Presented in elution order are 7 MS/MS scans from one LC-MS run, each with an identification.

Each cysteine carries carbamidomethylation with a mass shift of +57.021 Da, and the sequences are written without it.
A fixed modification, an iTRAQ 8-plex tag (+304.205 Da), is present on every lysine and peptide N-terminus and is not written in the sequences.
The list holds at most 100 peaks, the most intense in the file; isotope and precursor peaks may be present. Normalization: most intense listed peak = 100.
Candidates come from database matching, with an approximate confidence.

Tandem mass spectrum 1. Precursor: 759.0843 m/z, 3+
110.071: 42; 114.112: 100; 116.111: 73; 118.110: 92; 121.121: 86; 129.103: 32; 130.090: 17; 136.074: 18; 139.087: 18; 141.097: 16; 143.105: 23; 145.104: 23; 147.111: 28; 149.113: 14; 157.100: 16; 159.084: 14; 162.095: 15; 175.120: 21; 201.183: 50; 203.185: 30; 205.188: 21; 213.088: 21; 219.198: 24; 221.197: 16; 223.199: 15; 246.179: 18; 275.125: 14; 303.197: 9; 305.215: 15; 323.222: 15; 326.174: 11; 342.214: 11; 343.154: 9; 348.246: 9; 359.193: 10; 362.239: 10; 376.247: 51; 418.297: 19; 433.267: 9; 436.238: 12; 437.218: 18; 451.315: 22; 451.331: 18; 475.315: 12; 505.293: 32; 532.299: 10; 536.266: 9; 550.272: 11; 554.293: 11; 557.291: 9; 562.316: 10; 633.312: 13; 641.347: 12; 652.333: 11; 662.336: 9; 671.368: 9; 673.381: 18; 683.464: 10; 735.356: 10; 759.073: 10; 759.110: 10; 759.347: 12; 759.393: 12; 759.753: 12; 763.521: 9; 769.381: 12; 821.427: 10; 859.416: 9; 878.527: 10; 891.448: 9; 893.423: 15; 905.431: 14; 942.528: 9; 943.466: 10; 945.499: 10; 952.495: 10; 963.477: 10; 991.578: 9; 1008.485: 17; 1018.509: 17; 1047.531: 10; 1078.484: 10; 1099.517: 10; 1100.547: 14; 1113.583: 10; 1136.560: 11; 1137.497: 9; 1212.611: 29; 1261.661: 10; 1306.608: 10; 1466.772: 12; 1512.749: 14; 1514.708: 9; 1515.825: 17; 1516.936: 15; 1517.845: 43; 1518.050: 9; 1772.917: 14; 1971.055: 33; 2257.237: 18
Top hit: AEPAPNRDELDQLAK, 90%
Modified residues: only the fixed ones
Precursor error: -5.2 ppm
Share of listed intensity explained: 27%
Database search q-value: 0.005
Peak assignments: {"451.315": "y1", "878.527": "y5", "376.247": "b1", "505.293": "b2", "673.381": "b4", "1512.749": "b11", "114.112": "tag reporter", "116.111": "tag reporter", "118.110": "tag reporter", "121.121": "tag reporter"}

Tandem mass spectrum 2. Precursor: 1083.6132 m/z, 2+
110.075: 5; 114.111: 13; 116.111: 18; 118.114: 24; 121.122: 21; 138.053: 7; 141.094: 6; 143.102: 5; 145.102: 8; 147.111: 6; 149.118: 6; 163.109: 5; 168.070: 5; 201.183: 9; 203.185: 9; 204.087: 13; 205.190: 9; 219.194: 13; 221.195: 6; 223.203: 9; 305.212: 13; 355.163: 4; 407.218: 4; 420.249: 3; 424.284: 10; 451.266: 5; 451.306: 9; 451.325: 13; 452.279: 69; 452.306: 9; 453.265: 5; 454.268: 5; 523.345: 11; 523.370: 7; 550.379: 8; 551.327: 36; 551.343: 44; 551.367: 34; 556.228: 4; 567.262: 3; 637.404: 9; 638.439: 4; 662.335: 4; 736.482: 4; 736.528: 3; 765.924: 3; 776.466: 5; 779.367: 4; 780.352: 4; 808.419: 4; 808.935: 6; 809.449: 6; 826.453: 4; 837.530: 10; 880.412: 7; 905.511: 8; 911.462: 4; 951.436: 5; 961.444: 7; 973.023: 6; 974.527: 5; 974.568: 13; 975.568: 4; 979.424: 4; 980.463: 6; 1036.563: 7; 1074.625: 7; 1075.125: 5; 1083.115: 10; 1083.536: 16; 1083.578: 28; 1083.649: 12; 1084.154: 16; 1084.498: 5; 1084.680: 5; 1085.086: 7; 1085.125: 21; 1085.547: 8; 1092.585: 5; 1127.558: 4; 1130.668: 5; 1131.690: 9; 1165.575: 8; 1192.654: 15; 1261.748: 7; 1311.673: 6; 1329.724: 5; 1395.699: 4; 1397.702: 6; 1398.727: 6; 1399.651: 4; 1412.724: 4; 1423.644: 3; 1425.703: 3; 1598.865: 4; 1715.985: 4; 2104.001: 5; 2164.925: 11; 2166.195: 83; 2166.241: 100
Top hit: FVPQEMGVHTVSVK, 99%
Modified residues: only the fixed ones
Precursor error: -0.4 ppm
Share of listed intensity explained: 41%
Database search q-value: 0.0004
Peak assignments: {"451.325": "y1", "550.379": "y2", "736.482": "y4", "837.530": "y5", "1130.668": "y8", "1261.748": "y9", "452.279": "b1", "551.343": "b2", "776.466": "b4", "905.511": "b5", "1036.563": "b6", "1192.654": "b8", "1329.724": "b9", "808.935": "b12^2", "1598.865": "y12-17", "1311.673": "b9-18", "1412.724": "b10-18", "424.284": "a1", "523.345": "a2", "1074.625": "parent-18^2", "2166.241": "parent", "355.163": "internal PQE", "305.212": "intact tag", "114.111": "tag reporter", "116.111": "tag reporter", "118.114": "tag reporter", "121.122": "tag reporter", "1075.125": "parent-18^2 isotope"}

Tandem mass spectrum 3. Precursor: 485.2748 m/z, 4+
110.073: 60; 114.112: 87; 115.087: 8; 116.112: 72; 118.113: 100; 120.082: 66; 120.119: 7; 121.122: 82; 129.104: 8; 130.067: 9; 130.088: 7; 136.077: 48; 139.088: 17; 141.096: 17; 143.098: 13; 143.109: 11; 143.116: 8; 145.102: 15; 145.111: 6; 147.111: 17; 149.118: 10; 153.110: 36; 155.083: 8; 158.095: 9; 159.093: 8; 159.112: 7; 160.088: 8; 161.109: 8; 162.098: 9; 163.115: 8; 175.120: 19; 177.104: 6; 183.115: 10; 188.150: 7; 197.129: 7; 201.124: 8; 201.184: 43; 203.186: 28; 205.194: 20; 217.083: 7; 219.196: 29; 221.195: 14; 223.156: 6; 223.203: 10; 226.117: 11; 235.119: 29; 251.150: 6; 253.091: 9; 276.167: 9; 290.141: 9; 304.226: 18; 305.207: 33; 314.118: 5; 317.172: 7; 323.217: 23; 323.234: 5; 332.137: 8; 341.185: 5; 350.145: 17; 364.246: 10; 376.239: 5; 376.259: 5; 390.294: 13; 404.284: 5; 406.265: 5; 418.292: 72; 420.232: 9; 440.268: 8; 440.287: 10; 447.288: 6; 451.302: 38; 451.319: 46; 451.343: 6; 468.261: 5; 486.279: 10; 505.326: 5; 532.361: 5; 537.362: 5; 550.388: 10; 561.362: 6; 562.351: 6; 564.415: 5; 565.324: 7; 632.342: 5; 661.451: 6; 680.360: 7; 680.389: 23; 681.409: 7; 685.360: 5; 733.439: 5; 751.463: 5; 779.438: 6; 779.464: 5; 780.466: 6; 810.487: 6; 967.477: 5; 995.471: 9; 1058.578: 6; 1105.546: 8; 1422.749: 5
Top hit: LFDVPHDPYVK, 95%
Modified residues: only the fixed ones
Precursor error: -8.8 ppm
Share of listed intensity explained: 41%
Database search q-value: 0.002
Peak assignments: {"451.319": "y1", "550.388": "y2", "810.487": "y4", "418.292": "b1", "680.389": "b3", "779.464": "b4", "390.294": "a1", "537.362": "a2", "751.463": "a4", "350.145": "internal PHD", "110.073": "imm. H", "136.077": "imm. Y", "114.112": "tag reporter", "116.112": "tag reporter", "118.113": "tag reporter", "120.119": "tag reporter", "121.122": "tag reporter"}

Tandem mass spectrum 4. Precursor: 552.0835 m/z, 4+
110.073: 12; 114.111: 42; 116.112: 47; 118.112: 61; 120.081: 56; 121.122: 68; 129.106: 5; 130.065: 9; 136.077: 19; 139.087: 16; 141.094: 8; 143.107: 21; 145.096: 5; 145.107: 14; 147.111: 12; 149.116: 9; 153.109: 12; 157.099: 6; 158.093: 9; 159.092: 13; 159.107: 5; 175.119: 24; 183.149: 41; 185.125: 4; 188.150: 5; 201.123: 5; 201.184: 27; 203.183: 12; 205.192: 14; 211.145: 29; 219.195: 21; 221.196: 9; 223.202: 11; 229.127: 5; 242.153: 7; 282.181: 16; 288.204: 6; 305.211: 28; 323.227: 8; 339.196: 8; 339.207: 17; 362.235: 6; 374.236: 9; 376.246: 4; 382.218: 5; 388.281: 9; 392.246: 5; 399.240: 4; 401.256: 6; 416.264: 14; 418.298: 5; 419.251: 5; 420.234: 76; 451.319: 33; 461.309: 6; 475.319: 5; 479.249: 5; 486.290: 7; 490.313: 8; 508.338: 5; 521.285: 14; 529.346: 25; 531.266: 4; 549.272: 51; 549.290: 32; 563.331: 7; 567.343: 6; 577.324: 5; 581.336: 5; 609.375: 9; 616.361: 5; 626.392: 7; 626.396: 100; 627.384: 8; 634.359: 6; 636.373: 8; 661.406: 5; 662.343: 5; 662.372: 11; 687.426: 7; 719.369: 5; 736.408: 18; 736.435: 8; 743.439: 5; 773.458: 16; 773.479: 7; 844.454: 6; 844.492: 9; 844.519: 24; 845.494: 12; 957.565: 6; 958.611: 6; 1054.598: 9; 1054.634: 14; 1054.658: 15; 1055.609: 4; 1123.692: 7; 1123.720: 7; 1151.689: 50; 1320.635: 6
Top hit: DEIGKPLAFPLQIR, 99%
Modified residues: only the fixed ones
Precursor error: -4.2 ppm
Share of listed intensity explained: 47%
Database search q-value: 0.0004
Peak assignments: {"175.119": "y1", "288.204": "y2", "416.264": "y3", "529.346": "y4", "626.396": "y5", "773.458": "y6", "844.492": "y7", "1054.634": "y9", "420.234": "b1", "549.290": "b2", "662.372": "b3", "1151.689": "b5", "158.093": "y1-17", "399.240": "y3-17", "609.375": "y5-17", "531.266": "b2-18", "567.343": "b5-18^2", "616.361": "b6-17^2", "392.246": "a1", "521.285": "a2", "634.359": "a3", "1123.692": "a5", "282.181": "internal PLA", "305.211": "intact tag", "114.111": "tag reporter", "116.112": "tag reporter", "118.112": "tag reporter", "121.122": "tag reporter"}

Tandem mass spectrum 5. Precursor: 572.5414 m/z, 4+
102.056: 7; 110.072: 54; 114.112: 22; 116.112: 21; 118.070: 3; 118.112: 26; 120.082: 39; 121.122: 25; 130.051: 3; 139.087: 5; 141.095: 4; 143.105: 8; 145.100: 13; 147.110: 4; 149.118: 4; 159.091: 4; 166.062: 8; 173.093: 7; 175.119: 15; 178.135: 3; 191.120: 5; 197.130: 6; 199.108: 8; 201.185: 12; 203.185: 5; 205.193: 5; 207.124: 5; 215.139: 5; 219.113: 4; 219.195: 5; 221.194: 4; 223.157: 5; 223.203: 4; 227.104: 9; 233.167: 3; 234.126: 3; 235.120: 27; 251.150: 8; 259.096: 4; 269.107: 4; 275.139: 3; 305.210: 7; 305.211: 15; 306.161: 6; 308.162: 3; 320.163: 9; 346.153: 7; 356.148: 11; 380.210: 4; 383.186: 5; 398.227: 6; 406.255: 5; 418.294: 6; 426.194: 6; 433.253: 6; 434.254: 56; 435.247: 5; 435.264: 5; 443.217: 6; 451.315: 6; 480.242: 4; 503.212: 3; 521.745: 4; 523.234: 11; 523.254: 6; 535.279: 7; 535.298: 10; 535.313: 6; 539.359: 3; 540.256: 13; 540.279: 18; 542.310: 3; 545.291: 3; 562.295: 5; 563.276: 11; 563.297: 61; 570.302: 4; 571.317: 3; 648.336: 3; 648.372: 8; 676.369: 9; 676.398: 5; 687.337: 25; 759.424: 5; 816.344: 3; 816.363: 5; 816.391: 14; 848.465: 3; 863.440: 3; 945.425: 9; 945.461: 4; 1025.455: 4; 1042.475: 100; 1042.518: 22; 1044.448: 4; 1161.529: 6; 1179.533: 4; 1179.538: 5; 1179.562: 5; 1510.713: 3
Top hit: EELTAFLHPEEFPHMR, 99%
Modified residues: only the fixed ones
Precursor error: -2.0 ppm
Share of listed intensity explained: 61%
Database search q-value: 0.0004
Peak assignments: {"175.119": "y1", "306.161": "y2", "443.217": "y3", "687.337": "y5", "816.391": "y6", "945.425": "y7", "1042.475": "y8", "521.745": "y8^2", "1179.538": "y9", "1510.713": "y12", "434.254": "b1", "563.297": "b2", "848.465": "b5", "426.194": "y3-17", "1025.455": "y8-17", "1161.529": "y9-18", "545.291": "b2-18", "759.424": "b4-18", "406.255": "a1", "535.298": "a2", "173.093": "internal TA", "191.120": "internal AF-28", "197.130": "internal LT-18", "199.108": "internal PE-28", "207.124": "internal HP-28", "215.139": "internal LT", "219.113": "internal AF", "223.157": "internal LH-28", "227.104": "internal PE", "235.120": "internal HP", "251.150": "internal LH", "269.107": "internal HM", "503.212": "internal PEEF", "102.056": "imm. E", "110.072": "imm. H", "305.211": "intact tag", "114.112": "tag reporter", "116.112": "tag reporter", "118.112": "tag reporter", "121.122": "tag reporter"}

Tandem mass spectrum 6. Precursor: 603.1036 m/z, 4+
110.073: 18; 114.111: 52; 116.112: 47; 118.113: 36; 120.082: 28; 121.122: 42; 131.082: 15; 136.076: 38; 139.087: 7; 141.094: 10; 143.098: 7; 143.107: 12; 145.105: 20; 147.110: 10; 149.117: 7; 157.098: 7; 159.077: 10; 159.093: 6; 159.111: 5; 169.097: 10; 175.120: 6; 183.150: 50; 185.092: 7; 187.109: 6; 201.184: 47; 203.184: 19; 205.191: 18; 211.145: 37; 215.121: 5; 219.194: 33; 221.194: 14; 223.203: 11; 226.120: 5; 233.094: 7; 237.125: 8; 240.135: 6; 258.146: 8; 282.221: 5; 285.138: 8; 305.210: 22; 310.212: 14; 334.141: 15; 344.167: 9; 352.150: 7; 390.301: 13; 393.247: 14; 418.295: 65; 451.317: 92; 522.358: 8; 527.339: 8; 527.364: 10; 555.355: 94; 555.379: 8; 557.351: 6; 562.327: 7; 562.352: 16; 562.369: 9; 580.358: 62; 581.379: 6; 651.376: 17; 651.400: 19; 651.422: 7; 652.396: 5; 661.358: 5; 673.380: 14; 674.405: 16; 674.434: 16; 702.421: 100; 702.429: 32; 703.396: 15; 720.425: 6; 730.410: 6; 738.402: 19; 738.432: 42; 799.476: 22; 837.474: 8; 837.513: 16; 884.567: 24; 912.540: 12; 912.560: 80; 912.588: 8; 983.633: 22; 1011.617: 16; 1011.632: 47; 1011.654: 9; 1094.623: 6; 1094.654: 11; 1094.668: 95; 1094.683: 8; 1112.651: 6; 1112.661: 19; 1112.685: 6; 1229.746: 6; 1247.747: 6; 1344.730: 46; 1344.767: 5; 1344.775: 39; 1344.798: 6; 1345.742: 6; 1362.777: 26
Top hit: IHFPLVTYSPIVSAEK, 99%
Modified residues: only the fixed ones
Precursor error: -3.1 ppm
Share of listed intensity explained: 65%
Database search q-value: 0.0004
Peak assignments: {"451.317": "y1", "580.358": "y2", "651.400": "y3", "738.432": "y4", "837.513": "y5", "418.295": "b1", "555.355": "b2", "702.421": "b3", "799.476": "b4", "912.560": "b5", "1011.632": "b6", "1112.685": "b7", "1362.777": "b9", "730.410": "b10^2", "562.352": "y2-18", "720.425": "y4-18", "1094.668": "b7-18", "1344.767": "b9-18", "390.301": "a1", "527.364": "a2", "674.434": "a3", "884.567": "a5", "983.633": "a6", "131.082": "internal SA-28", "157.098": "internal SP-28", "159.077": "internal SA", "159.111": "internal VS-28", "169.097": "internal VS-18", "183.150": "internal PL-28", "185.092": "internal SP", "187.109": "internal VS", "211.145": "internal PL", "240.135": "internal VSA-18", "258.146": "internal VSA", "310.212": "internal PLV", "334.141": "internal TYS-18", "352.150": "internal TYS", "661.358": "internal PLVTYS", "110.073": "imm. H", "136.076": "imm. Y", "305.210": "intact tag", "114.111": "tag reporter", "116.112": "tag reporter", "118.113": "tag reporter", "121.122": "tag reporter"}

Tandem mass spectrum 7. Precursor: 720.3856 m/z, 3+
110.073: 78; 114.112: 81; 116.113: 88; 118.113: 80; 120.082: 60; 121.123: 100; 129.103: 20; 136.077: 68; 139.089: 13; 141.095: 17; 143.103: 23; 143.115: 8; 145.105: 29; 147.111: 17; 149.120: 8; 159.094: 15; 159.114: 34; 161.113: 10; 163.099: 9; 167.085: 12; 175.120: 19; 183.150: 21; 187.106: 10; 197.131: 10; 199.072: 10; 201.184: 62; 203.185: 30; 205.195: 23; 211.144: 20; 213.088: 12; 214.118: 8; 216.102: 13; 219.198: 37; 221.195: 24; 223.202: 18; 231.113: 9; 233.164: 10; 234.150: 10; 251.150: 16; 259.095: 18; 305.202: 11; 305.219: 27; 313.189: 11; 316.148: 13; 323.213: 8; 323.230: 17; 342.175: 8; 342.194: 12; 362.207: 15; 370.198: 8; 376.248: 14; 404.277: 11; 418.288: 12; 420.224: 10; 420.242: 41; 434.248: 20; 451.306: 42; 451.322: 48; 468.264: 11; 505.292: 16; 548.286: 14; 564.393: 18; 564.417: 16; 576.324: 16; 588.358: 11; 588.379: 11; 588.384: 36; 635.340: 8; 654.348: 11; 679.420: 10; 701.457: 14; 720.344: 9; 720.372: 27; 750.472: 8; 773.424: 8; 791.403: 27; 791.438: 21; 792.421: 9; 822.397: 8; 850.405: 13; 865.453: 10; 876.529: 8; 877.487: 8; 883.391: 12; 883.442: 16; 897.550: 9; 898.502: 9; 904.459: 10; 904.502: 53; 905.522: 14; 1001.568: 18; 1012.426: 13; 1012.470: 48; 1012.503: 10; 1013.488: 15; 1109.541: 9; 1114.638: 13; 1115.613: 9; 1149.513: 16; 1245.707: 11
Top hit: DWNYEHLFADIK, 99%
Modified residues: only the fixed ones
Precursor error: +1.9 ppm
Share of listed intensity explained: 29%
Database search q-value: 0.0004
Peak assignments: {"451.322": "y1", "564.393": "y2", "679.420": "y3", "750.472": "y4", "897.550": "y5", "420.242": "b1", "883.442": "b4", "1012.470": "b5", "1149.513": "b6", "110.073": "imm. H", "136.077": "imm. Y", "159.094": "imm. W", "114.112": "tag reporter", "116.113": "tag reporter", "118.113": "tag reporter"}

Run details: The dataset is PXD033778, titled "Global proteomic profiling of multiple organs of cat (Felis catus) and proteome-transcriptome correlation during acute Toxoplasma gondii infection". The analysed material came from Felis catus. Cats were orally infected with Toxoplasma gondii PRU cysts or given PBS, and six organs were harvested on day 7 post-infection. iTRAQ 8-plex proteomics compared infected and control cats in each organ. The sample: time: 7 days post-infection. Peptides were produced with trypsin as the protease. The measurements were made on TripleTOF 5600.